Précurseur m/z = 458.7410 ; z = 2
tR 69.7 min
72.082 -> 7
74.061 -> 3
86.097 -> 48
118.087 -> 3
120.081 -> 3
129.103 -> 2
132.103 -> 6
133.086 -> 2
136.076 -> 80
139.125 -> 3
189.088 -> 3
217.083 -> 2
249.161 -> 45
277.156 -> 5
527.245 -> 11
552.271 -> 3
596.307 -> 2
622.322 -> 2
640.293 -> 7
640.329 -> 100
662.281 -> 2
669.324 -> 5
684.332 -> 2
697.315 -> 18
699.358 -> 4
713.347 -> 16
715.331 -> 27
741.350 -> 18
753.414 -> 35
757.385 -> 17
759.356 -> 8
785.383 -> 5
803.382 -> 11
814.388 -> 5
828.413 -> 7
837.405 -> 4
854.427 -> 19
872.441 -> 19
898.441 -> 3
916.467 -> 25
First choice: LYHIEEL, probability 35% or YIGGAPPEI, probability 10%
Neutral mass: 915.467 Da
Peak annotations under the best match:
86.097 → imm L/I
132.103 → y1+
136.076 → imm Y
249.161 → a2+
277.156 → b2+
622.322 → y5-H2O+
640.329 → y5+
757.385 → a6+
785.383 → b6+
803.382 → y6+

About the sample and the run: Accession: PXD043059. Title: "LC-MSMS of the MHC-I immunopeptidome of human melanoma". The sample analysed here came from Homo sapiens. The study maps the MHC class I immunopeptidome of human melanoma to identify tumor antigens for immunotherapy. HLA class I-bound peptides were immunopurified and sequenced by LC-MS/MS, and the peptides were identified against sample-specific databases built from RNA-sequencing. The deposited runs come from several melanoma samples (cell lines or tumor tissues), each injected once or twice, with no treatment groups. Experimental condition: extract: MHC class I immunoprecipitated peptides. A protease was not used on the sample before the peptides were measured. MS/MS acquired on orbitrap.